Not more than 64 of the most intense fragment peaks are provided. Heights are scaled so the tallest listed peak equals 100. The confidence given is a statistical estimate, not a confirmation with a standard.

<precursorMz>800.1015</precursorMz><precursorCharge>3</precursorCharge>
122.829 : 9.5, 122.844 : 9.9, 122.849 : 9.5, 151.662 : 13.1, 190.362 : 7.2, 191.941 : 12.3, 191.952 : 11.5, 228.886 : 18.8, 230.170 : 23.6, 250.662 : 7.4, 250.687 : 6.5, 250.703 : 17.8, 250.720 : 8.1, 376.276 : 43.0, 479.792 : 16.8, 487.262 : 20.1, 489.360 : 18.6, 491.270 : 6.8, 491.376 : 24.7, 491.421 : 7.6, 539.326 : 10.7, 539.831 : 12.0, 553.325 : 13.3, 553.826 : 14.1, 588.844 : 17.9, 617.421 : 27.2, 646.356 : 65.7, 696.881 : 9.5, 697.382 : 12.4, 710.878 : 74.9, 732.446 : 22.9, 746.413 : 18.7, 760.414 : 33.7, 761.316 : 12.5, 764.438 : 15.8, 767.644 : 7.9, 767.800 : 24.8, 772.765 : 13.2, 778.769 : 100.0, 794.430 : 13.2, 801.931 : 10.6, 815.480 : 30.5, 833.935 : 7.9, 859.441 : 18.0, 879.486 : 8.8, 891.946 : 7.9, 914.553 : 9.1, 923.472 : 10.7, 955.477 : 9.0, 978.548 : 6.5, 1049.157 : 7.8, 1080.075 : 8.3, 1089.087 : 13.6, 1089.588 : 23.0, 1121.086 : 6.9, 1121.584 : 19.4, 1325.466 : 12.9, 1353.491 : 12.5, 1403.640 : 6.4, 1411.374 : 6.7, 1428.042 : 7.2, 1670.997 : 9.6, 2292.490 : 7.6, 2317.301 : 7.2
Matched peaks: y1 +K(tmt) (376.276); y2 +I (489.360); y3 +Q (617.421); y4 +D (732.446); y5 +M(ox) (879.486); y6 +V (978.548); b4^2+ (479.792); b5^2+ +F (553.325); b6^2+ +A (588.844); b7^2+ +D (646.356); b8^2+ +E (710.878); b9^2+ +V (760.414); b10^2+ +M(ox) (833.935); b12^2+ +DQ (955.477); y5-CH4SO (815.480); y6-CH4SO (914.553); y7-H2O (1089.588); precursor-CH4SO^3+ (778.769); precursor-NH3^3+ (794.430); intact tag (230.170); b5^2+ isotope (553.826)
Match: (tmt)-K(tmt)QENFADEVM(ox)DQIK(tmt) 0.99
Theoretical neutral mass: 2397.2818 Da
Mass error: +0.3 ppm
Share of listed intensity explained: 54%
Backbone bonds with an ion: 10 of 13
Species: Lacticaseibacillus rhamnosus

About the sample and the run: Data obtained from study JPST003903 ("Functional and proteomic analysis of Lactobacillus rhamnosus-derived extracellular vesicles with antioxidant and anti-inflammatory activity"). Species sampled: Lacticaseibacillus rhamnosus. Recorded for this sample: strain: BS-Pro-8 (KCTC 15876BP); material: bacterial vesicles (extracellular vesicles and cell-derived vesicles, pooled); method: TMT 6-plex, nano-LC C18, Orbitrap Exploris 480; tmt channels: extracellular vesicles and cell-derived vesicles. Peptides were produced with trypsin as the protease. Fragmentation was done with HCD.